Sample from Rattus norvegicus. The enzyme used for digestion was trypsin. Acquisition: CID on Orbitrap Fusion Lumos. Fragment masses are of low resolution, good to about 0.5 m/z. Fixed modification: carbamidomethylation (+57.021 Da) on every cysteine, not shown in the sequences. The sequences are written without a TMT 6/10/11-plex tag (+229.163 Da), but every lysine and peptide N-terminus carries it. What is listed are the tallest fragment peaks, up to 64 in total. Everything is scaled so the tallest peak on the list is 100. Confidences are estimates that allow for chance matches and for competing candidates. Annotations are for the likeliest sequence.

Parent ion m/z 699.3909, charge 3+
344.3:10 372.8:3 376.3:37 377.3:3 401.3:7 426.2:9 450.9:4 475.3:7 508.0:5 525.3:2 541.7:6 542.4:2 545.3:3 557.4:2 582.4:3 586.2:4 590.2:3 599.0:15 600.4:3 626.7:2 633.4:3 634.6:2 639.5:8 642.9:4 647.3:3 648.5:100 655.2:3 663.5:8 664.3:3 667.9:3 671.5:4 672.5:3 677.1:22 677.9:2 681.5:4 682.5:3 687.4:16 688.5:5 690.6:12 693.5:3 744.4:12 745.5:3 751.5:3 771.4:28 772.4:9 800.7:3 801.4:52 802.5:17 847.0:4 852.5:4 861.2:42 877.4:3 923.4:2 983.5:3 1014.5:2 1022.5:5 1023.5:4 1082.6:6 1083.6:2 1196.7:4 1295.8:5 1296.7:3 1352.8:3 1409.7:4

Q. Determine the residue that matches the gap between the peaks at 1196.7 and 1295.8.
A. The separation is 99.1, consistent with valine (V) at residue mass 99.1.

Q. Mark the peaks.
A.
mz,ion
376.3,y1
475.3,y2
687.4,y4
344.3,y4^2+
744.4,y5
801.4,y6
1014.5,y8
508.0,y8^2+
663.5,y11^2+
771.4,b5
983.5,b7
1082.6,b8
1196.7,b9
599.0,b9^2+
1295.8,b10
648.5,b10^2+
1352.8,b11
677.1,b11^2+
1409.7,b12
861.2,b15^2+
426.2,b2-H2O
639.5,b10-H2O^2+
667.9,b11-H2O^2+
377.3,y1 isotope
688.5,y4 isotope
745.5,y5 isotope
772.4,b5 isotope
802.5,y6 isotope
1083.6,b8 isotope
1296.7,b10 isotope

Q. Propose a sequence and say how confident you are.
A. VDIDVPDVNVGGPDVK
Match confidence: 99%

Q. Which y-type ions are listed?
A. y1, y2, y4, y5, y6, y8 and y11.

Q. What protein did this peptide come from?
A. AHNAK nucleoprotein (Ahnak, A0ABK0LFP9), residues 4091 to 4106.

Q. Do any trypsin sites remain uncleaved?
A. Missed cleavages: none.

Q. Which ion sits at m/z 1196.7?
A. The identity of the m/z 1196.7 peak is b9: the first 9 residues (VDIDVPDVN), charge 1+.